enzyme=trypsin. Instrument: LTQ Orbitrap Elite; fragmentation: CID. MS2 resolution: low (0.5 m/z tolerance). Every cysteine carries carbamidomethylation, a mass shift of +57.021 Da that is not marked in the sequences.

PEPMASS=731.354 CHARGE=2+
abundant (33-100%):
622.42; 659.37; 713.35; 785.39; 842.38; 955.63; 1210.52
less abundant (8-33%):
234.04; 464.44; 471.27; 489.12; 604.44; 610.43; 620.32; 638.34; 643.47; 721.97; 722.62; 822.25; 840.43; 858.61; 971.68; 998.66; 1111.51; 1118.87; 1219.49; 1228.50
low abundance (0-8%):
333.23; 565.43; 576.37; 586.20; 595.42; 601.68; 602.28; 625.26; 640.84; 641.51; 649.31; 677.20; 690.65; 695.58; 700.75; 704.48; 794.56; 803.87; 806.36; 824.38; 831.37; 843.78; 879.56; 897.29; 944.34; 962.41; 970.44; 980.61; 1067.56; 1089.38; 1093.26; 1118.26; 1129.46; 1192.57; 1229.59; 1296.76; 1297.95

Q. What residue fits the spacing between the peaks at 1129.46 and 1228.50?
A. The step is 99.04; valine (V) has residue mass 99.07 and matches it.

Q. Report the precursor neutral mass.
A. With 1.00728 as the proton mass, (m/z − 1.00728) × 2 = 1460.693 Da.

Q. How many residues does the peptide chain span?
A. Residue count: 13.

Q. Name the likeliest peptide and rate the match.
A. ELTM[+15.9949]LGYGTM[+15.9949]VSK
Confidence: secure

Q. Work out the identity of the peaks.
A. 1210.52 is b11-H2O, 722.62 is parent-H2O++, 610.43 is y11++, 1228.50 is b11, 1219.49 is y11, 620.32 is y6-H2O, 858.61 is y8, 638.34 is y6, 840.43 is y8-H2O, 604.44 is b5, 971.68 is y9, 1111.51 is b10-H2O, 1118.87 is y10, 643.47 is b6-H2O, 234.04 is y2, 824.38 is b7, 333.23 is y3, 576.37 is a5, 1129.46 is b10, 806.36 is b7-H2O, 1229.59 is b11 isotope